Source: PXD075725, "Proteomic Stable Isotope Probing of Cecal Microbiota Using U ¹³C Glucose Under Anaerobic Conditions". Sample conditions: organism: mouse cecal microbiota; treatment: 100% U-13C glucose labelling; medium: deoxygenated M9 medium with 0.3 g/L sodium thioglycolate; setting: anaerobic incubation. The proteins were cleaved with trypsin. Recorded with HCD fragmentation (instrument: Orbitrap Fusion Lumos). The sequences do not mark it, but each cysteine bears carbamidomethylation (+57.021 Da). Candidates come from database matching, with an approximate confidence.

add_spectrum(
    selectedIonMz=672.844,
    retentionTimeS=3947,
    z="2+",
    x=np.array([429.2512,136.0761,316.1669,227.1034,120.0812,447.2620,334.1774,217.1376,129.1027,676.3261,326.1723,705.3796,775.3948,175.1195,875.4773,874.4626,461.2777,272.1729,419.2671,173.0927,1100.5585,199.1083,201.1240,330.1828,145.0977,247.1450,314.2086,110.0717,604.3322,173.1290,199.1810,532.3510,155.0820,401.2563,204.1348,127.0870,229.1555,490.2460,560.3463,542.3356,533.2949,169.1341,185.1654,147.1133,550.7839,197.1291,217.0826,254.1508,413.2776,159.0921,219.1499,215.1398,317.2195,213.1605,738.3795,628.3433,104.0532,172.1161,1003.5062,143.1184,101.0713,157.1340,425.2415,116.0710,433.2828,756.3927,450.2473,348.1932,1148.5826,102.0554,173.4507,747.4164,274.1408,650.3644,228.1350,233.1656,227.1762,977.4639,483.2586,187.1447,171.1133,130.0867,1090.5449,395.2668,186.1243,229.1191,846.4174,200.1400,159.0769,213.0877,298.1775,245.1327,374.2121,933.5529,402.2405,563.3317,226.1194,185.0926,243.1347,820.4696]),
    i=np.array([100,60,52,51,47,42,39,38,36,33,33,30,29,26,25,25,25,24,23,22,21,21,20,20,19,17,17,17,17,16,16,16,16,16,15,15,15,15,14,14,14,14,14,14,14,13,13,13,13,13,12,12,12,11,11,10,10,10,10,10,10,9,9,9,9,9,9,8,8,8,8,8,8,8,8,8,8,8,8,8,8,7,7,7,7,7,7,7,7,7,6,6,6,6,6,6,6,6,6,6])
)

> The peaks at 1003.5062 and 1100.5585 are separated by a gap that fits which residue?
The gap comes to 97.0523. The residue that fits is proline (P), residue mass 97.0528.

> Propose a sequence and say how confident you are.
MLPEVVWSMPR
Estimated confidence: 99%
Lower-ranked matches: n/a

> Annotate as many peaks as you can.
102.0554 imm. E, 104.0532 imm. M, 159.0921 imm. W, 175.1195 y1, 217.1376 a2, 245.1327 b2, 272.1729 y2, 490.2460 y4, 550.7839 y9^2, 676.3261 y5, 775.3948 y6, 874.4626 y7, 1003.5062 y8, 1100.5585 y9

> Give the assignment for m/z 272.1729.
It is y2 at m/z 272.1729: the last 2 residues (PR), charge 1+.

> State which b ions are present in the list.
b2.